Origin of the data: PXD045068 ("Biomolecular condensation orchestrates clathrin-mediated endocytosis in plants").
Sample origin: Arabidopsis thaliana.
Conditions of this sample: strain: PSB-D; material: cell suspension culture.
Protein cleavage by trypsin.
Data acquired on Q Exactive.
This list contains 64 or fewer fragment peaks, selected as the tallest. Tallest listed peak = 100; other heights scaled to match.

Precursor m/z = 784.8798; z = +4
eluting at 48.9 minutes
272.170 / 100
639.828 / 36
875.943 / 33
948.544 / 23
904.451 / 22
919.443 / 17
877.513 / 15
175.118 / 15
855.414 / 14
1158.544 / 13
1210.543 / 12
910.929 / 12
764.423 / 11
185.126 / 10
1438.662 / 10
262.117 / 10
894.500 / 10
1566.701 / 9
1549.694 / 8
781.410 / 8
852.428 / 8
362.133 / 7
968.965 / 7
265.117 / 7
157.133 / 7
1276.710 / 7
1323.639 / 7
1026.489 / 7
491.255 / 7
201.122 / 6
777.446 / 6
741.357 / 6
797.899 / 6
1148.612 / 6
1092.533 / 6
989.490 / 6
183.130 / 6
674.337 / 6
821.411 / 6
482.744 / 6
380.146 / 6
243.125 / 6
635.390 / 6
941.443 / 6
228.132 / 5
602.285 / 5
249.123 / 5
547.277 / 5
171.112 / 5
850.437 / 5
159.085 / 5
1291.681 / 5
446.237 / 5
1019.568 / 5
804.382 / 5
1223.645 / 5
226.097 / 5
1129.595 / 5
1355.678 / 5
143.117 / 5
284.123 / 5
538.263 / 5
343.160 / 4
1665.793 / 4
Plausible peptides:
- LAFNLDFYTDVQDLSYLEHHLSQDPR (confidence 0.99)
Precursor mass error: -1.2 ppm | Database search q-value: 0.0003 | Order taken from the database: L1-A2, F3-N4, L5-F7, Y8-T9, S15-E18, H20-L21, S22-D24
What each peak is:
| m/z | ion |
|---|---|
| 175.118 | y1 |
| 272.170 | y2 |
| 602.285 | y5 |
| 852.428 | y7 |
| 989.490 | y8 |
| 741.357 | y12++ |
| 797.899 | y13++ |
| 855.414 | y14++ |
| 919.443 | y15++ |
| 968.965 | y16++ |
| 1026.489 | y17++ |
| 1158.544 | y19++ |
| 185.126 | b2 |
| 446.237 | b4 |
| 821.411 | b7 |
| 249.123 | y4-H2O++ |
| 910.929 | y15-NH3++ |
| 804.382 | b7-NH3 |
| 157.133 | a2 |
| 343.160 | internal NLD |
| 362.133 | internal YTD-H2O |
| 380.146 | internal YTD |